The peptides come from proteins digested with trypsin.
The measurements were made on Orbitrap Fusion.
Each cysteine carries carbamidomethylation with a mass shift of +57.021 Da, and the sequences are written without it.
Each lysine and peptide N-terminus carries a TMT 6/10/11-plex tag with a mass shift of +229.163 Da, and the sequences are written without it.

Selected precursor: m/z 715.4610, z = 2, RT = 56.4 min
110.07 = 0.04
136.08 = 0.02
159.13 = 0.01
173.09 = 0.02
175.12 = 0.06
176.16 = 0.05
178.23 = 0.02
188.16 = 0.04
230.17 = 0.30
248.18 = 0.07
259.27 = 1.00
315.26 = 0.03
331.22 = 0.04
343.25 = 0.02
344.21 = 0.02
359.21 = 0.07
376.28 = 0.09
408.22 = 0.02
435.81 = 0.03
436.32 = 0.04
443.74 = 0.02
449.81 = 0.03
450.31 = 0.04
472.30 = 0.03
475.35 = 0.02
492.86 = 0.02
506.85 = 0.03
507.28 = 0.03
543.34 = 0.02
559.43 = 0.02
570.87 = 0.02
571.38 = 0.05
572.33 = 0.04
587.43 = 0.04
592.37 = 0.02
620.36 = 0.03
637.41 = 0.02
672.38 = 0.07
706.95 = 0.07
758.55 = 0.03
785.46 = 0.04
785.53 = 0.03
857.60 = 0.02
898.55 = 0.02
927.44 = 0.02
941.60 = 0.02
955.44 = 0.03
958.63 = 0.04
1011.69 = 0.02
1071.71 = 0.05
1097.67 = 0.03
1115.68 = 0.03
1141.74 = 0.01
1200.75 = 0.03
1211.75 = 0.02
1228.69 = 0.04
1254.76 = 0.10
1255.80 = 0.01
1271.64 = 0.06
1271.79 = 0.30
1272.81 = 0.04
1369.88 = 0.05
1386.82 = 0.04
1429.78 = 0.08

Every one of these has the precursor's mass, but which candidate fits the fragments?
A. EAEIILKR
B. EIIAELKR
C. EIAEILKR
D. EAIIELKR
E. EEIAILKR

Answer C: EIAEILKR.

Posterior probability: 0.99
Annotated peaks: y1 175.12, tag ion 230.17, a1 331.22, b1 359.21, b2 472.30, b3 543.34, b4 672.38, p-17^2 706.95, y4 758.55, b5 785.46, b6 898.55, y6-17 941.60, y6 958.63, y7 1071.71, b7 1255.80